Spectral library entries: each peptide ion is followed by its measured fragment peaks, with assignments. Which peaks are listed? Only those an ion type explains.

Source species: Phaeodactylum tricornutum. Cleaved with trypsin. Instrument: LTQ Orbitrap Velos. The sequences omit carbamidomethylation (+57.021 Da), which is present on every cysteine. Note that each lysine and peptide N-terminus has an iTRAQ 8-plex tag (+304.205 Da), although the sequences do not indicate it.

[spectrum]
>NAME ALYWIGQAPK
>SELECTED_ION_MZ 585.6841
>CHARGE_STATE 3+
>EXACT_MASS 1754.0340
- 101.07 / 8% (imm(Q))
- 136.08 / 14% (imm(Y))
- 159.09 / 55% (imm(W))
- 257.12 / 4% (internal GQA)
- 274.69 / 42% (y2²⁺)
- 299.17 / 6% (internal IGQ)
- 305.21 / 8% (cleaved tag)
- 376.25 / 17% (b1)
- 451.32 / 26% (y1)
- 489.33 / 32% (b2)
- 548.37 / 100% (y2)
- 619.41 / 14% (y3)
- 624.40 / 11% (a3)
- 652.40 / 90% (b3)
- 804.49 / 22% (y5)
- 810.48 / 11% (a4)
- 838.47 / 61% (b4)
- 951.56 / 7% (b5)
- 1008.58 / 9% (b6)
- 1136.64 / 5% (b7)
Estimated probability: 99%

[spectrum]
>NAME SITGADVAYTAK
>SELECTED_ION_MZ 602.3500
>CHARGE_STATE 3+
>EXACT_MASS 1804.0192
- 136.08 / 59% (imm(Y))
- 244.09 / 6% (internal GAD)
- 247.11 / 4% (internal YT-H2O)
- 265.12 / 5% (internal YT)
- 305.21 / 10% (cleaved tag)
- 345.14 / 13% (internal TGAD)
- 384.73 / 3% (y4-H2O²⁺)
- 392.24 / 8% (b1)
- 451.32 / 44% (y1)
- 487.32 / 3% (b2-H2O)
- 505.33 / 17% (b2)
- 522.35 / 44% (y2)
- 606.37 / 12% (b3)
- 623.40 / 41% (y3)
- 663.39 / 11% (b4)
- 734.43 / 9% (b5)
- 768.45 / 5% (y4-H2O)
- 786.47 / 24% (y4)
- 839.49 / 3% (y5-H2O)
- 849.46 / 100% (b6)
- 857.50 / 12% (y5)
- 948.53 / 25% (b7)
- 1019.56 / 40% (b8)
- 1182.62 / 3% (b9)
Estimated probability: 99%